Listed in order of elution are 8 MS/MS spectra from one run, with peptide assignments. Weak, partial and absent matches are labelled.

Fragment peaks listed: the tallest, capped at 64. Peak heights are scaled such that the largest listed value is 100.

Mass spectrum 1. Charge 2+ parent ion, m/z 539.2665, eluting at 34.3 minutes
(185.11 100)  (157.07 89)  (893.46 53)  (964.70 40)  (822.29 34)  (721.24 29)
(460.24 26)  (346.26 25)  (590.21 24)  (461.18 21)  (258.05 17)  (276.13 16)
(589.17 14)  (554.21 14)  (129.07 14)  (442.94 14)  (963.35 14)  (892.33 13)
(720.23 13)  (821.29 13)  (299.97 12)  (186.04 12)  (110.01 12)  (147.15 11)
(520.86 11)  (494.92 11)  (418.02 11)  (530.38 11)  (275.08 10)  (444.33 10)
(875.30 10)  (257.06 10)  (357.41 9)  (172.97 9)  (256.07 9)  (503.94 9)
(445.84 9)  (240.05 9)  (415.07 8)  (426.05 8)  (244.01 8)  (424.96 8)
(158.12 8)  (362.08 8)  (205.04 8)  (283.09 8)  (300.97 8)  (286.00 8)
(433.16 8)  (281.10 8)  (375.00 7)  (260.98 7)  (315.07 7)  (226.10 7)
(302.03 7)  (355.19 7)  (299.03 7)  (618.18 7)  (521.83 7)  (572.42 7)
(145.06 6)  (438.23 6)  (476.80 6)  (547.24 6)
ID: IAATMEN(deam)AQK
Confidence: 95%
Could also be: none
Theoretical neutral mass: 1076.5172 Da
Bond coverage: 8 of 9
Order not fixed by the main ion series: E6-N7
Peak labels:
129.07	y1-H2O
147.15	y1
157.07	a2
185.11	b2
256.07	b3
257.06	y2-H2O
258.05	y2-NH3
275.08	y2
346.26	y3
357.41	b4
438.23	y8-H2O 2+
530.38	p-H2O 2+
572.42	y5-H2O
590.21	y5
721.24	y6
822.29	y7
875.30	y8-H2O
893.46	y8
964.70	y9

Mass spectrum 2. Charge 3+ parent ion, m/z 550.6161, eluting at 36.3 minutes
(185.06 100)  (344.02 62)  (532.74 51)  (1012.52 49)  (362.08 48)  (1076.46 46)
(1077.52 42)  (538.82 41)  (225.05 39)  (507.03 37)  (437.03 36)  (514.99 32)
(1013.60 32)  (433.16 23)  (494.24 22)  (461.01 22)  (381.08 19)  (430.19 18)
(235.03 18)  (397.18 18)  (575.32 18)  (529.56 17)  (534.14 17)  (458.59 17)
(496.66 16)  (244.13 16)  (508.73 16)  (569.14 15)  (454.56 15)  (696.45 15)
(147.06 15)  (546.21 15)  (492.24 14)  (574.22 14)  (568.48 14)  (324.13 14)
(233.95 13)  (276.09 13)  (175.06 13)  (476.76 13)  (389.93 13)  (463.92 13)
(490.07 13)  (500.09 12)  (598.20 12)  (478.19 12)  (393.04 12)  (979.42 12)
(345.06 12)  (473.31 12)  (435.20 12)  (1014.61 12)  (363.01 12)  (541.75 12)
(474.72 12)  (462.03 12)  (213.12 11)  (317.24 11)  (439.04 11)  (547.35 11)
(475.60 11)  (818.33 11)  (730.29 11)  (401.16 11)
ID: LVSHHPPSDSVLM(ox)SK
Confidence: 99%
Could also be: none
Theoretical neutral mass: 1648.8243 Da
Bond coverage: 8 of 14
Order not fixed by the main ion series: L1-V2, S3-H4, P7-V11
Peak labels:
147.06	y1
185.06	a2
213.12	b2
233.95	y2
381.08	y3
437.03	b4
476.76	b9-H2O 2+
490.07	y9 2+
494.24	y4
529.56	b10 2+ or y10-H2O 2+
538.82	y10 2+
574.22	b5
575.32	y5-H2O
979.42	y9
1076.46	y10

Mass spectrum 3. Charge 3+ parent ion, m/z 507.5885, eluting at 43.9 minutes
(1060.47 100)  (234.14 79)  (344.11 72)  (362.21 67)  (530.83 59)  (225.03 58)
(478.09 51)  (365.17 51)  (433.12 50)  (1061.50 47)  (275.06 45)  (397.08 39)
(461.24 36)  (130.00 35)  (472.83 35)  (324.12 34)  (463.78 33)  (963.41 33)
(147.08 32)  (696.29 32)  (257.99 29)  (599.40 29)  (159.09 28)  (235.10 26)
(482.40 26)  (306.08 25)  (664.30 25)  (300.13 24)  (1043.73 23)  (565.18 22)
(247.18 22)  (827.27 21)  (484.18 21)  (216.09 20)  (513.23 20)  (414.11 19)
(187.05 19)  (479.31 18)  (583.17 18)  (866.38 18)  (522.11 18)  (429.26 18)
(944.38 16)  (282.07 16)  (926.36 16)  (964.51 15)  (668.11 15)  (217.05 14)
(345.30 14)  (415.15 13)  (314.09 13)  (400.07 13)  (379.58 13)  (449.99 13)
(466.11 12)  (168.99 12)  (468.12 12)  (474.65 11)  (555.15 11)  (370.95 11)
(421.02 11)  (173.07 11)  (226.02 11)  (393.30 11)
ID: VSHHPPSDSVLMSK
Confidence: 99%
Could also be: none
Theoretical neutral mass: 1519.7453 Da
Bond coverage: 11 of 13
Order not fixed by the main ion series: V1-S2, S7-D8
Peak labels:
130.00	y1-NH3
147.08	y1
159.09	a2
168.99	b2-H2O
187.05	b2
216.09	y2-H2O
234.14	y2
306.08	b3-H2O
324.12	b3
365.17	y3
400.07	y11 3+
429.26	b8 2+
461.24	b4
463.78	b9-H2O 2+
472.83	b9 2+
478.09	y4
482.40	y9 2+
513.23	b10-H2O 2+
530.83	y10 2+
599.40	y11 2+
664.30	y6
668.11	y12 2+
866.38	y8
926.36	b9-H2O
944.38	b9
963.41	y9
964.51	y9 isotope
1060.47	y10
1061.50	y10 isotope

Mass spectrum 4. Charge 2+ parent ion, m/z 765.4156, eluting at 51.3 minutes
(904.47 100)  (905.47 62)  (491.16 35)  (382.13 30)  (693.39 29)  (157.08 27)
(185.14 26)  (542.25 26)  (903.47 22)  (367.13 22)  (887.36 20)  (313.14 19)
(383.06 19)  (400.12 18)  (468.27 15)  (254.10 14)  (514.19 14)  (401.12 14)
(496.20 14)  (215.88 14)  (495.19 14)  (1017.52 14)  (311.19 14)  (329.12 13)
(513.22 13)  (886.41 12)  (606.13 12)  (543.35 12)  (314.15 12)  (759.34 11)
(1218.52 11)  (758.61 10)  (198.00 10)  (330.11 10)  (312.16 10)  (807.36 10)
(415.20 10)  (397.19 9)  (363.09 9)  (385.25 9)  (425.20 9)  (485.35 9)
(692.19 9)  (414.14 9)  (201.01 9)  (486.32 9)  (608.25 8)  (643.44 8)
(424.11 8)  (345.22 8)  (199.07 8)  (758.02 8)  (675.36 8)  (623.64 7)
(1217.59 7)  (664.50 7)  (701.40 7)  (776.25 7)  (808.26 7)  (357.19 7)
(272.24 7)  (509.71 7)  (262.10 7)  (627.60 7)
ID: ALQSLIPNSN(deam)KTDK
Confidence: 95%
Could also be: none
Theoretical neutral mass: 1528.8097 Da
Bond coverage: 11 of 13
Order not fixed by the main ion series: A1-L2, D13-K14
Peak labels:
157.08	a2
185.14	b2
262.10	y2
313.14	b3
345.22	y3-H2O
363.09	y3
382.13	b4-H2O
400.12	b4
485.35	a5
491.16	y4
495.19	b5-H2O
496.20	b5-NH3
509.71	y9 2+
513.22	b5
606.13	y5
608.25	b6-H2O
664.50	y12-H2O 2+
675.36	y6-H2O
693.39	y6
807.36	y7
886.41	y8-H2O
887.36	y8-NH3
904.47	y8
905.47	y8 isotope
1017.52	y9
1217.59	y11

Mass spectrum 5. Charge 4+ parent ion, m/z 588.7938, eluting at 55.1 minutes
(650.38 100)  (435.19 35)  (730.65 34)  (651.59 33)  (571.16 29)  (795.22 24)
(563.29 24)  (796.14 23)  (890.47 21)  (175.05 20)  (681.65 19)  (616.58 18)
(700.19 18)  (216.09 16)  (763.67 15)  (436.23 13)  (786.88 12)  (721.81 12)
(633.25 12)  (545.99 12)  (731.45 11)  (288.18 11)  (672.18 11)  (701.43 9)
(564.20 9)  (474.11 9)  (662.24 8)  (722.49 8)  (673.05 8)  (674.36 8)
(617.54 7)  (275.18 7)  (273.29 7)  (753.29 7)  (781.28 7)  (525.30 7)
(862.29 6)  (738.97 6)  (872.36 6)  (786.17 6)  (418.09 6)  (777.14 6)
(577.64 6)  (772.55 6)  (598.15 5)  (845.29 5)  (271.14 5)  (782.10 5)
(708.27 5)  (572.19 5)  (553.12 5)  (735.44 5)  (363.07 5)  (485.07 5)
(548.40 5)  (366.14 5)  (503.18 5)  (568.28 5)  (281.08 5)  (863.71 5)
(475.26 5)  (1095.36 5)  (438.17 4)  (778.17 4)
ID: IN(deam)HHLHHPPSSSDEISQFLR
Confidence: 95%
Could also be: none
Theoretical neutral mass: 2351.1407 Da
Bond coverage: 11 of 19
Order not fixed by the main ion series: I1-H3, L5-H6, P8-D13
Peak labels:
175.05	y1
271.14	y2-NH3
288.18	y2
366.14	b3
435.19	y3
436.23	y3 isotope
503.18	b4
563.29	y4
564.20	y4 isotope
633.25	y5-NH3
650.38	y5
674.36	y12-H2O 2+
721.81	b13-H2O 2+
730.65	b13 2+
735.44	b6-H2O
753.29	b6
795.22	b14 2+
872.36	b7-H2O
890.47	b7

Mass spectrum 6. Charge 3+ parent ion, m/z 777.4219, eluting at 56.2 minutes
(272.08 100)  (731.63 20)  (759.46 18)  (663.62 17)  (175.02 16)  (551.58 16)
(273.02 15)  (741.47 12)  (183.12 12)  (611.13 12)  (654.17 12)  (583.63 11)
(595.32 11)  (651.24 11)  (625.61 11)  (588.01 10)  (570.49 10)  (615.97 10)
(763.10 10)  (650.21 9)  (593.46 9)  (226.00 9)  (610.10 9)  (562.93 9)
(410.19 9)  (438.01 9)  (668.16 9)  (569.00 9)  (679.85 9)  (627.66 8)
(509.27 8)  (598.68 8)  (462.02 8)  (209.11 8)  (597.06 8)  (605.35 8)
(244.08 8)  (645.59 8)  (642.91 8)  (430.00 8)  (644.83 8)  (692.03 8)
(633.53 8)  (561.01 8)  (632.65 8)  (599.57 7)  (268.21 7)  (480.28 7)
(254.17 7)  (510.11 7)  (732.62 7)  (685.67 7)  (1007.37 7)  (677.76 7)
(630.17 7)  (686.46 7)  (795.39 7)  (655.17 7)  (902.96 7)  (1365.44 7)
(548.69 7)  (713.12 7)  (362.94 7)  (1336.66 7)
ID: DKPLGAVALKSYEEELAKDPR via the M+1 peak
Confidence: 60%
Could also be: other, probability 40%
Peak labels:
175.02	y1
226.00	b2-H2O
244.08	b2
254.17	y2-H2O
272.08	y2
583.63	y15 3+
625.61	y10 2+
1336.66	y11

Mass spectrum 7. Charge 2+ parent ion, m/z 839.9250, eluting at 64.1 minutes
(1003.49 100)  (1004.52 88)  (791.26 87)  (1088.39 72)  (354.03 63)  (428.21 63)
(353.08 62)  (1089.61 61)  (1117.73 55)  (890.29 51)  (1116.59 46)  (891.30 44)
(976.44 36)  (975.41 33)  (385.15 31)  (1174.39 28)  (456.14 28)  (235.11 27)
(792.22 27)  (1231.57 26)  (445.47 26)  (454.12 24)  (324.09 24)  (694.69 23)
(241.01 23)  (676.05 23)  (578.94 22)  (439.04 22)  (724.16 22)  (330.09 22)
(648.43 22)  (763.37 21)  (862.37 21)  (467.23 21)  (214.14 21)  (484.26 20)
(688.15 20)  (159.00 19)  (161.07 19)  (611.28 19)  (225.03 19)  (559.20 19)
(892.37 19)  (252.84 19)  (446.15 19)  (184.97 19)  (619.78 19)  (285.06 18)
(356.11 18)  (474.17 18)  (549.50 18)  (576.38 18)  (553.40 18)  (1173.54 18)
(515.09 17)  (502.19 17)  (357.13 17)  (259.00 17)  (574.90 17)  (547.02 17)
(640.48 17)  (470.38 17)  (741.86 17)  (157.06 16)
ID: RVGDFSEVLIGGGSGSAA
Confidence: 99%
Could also be: none
Theoretical neutral mass: 1677.8322 Da
Bond coverage: 7 of 17
Order not fixed by the main ion series: R1-D4, F5-E7, G12-S16
Peak labels:
161.07	y2
428.21	b4
763.37	a7
791.26	b7
792.22	b7 isotope
862.37	a8
890.29	b8
1003.49	b9
1116.59	b10
1173.54	b11

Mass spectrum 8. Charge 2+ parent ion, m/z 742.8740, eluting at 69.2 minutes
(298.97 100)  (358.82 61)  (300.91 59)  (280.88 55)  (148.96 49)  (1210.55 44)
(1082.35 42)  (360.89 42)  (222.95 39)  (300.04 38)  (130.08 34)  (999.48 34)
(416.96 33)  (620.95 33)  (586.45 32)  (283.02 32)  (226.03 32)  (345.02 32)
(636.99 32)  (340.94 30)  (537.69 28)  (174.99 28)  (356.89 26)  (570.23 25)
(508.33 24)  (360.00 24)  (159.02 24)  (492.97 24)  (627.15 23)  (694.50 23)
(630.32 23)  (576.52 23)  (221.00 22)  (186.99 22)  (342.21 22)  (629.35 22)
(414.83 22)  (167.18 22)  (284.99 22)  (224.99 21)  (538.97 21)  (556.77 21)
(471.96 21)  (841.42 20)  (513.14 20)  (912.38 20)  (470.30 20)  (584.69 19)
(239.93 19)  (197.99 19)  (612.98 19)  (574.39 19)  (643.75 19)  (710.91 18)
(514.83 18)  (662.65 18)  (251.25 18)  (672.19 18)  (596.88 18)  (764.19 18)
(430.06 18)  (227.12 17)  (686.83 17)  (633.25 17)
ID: IPQM(ox)SAFWYAVR
Confidence: 85%
Could also be: other, probability 15%
Theoretical neutral mass: 1483.7282 Da
Bond coverage: 7 of 11
Order not fixed by the main ion series: I1-M4, A10-V11
Peak labels:
159.02	imm. W
174.99	y1
345.02	y3
508.33	y4
627.15	b6-NH3
694.50	y5
841.42	y6
912.38	y7
999.48	y8

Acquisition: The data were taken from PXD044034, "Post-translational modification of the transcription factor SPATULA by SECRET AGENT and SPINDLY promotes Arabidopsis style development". Species sampled: Arabidopsis thaliana. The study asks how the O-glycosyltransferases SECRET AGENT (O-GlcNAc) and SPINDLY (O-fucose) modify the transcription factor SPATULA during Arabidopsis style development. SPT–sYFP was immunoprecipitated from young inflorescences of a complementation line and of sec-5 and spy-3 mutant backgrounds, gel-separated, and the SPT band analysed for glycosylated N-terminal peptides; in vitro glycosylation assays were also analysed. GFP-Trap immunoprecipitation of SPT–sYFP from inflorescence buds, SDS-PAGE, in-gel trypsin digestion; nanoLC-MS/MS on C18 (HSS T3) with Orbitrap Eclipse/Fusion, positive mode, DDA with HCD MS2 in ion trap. Sample details: material: inflorescence. The sample was digested using trypsin. Dissociation method: HCD. Expect fragment mass errors of up to 0.5 m/z.